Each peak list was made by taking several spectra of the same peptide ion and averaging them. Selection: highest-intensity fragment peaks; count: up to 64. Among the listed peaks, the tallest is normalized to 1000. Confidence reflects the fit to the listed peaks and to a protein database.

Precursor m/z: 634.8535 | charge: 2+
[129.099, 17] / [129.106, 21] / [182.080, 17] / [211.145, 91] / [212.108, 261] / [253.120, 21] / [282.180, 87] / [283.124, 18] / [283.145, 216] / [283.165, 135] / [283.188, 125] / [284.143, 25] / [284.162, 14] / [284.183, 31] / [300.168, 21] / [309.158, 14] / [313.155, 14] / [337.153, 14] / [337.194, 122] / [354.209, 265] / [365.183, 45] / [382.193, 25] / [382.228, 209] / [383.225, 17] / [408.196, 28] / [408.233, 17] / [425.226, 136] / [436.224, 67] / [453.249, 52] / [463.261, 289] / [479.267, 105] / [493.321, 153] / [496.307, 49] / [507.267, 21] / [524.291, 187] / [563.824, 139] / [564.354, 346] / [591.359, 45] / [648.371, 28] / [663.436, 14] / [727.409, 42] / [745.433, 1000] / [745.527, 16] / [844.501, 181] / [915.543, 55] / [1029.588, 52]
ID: AAPNAVPGKPLAY (confidence 99%)
Elemental formula: C59H93N15O16 | Bonds covered: 9 of 12
Assignments: 253.120 (y2), 463.261 (y4), 591.359 (y5), 648.371 (y6), 745.433 (y7), 844.501 (y8), 915.543 (y9), 1029.588 (y10), 563.824 (y11(2+)), 425.226 (b5), 524.291 (b6), 337.153 (b4-NH3), 408.196 (b5-NH3), 507.267 (b6-NH3), 211.145 (int PL), 212.108 (int PN), 282.180 (int PLA), 283.145 (int APN), 479.267 (int PNAVP), 493.321 (int PGKPL), 564.354 (int PGKPLA), 284.143 (int APN 13C)

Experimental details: Species: Zea mays. The technique used to fragment the peptides was CID.